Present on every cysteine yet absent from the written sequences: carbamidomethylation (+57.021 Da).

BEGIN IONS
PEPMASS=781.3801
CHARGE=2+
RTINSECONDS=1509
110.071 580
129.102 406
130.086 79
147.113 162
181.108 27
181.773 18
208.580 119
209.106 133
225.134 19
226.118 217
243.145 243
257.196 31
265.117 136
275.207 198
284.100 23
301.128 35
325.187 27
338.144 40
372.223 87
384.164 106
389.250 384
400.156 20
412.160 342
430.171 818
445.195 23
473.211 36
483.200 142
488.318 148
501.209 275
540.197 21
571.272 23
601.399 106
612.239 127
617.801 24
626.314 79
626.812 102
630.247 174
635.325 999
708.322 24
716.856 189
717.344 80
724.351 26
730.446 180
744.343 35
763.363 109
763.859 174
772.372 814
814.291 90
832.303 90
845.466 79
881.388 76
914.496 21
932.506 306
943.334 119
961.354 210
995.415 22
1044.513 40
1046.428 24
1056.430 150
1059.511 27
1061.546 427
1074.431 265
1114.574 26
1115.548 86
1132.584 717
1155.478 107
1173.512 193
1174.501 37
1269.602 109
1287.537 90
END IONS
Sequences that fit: {"EYHAESDELVNKK": "confident"}
Modified residues: none
Formula: C67H104N18O25
Calculated mass: 1560.7420 Da
Share of listed intensity explained: 87%
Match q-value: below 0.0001
From protein: Triosephosphate isomerase (tpiA, A0A9R0U818)
Position in protein: 105-117
Organism: Amycolatopsis mediterranei
Order taken from the database: none
Assigned peaks: 147.11 = y1, 275.21 = y2, 389.25 = y3, 488.32 = y4, 601.40 = y5, 730.45 = y6, 845.47 = y7, 932.51 = y8, 1061.55 = y9, 1132.58 = y10, 635.33 = y11 2+, 716.86 = y12 2+, 430.17 = b3, 501.21 = b4, 630.25 = b5, 832.30 = b7, 961.35 = b8, 1074.43 = b9, 1173.51 = b10, 1287.54 = b11, 708.32 = b12 2+, 129.10 = y1-H2O, 130.09 = y1-NH3, 257.20 = y2-H2O, 372.22 = y3-NH3, 914.50 = y8-H2O, 1044.51 = y9-NH3, 1114.57 = y10-H2O, 1115.55 = y10-NH3, 626.31 = y11-H2O 2+, 626.81 = y11-NH3 2+, 412.16 = b3-H2O, 483.20 = b4-H2O, 612.24 = b5-H2O, 814.29 = b7-H2O, 943.33 = b8-H2O, 1056.43 = b9-H2O, 1155.48 = b10-H2O, 265.12 = a2, 473.21 = a4, 772.37 = precursor-H2O 2+, 243.15 = int NK, 301.13 = int YH, 338.14 = int HAE, 445.20 = int SDEL, 110.07 = imm H

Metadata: Sample from Amycolatopsis mediterranei S699. Sample details: material: cells. Protein cleavage by trypsin. Spectra from Q Exactive.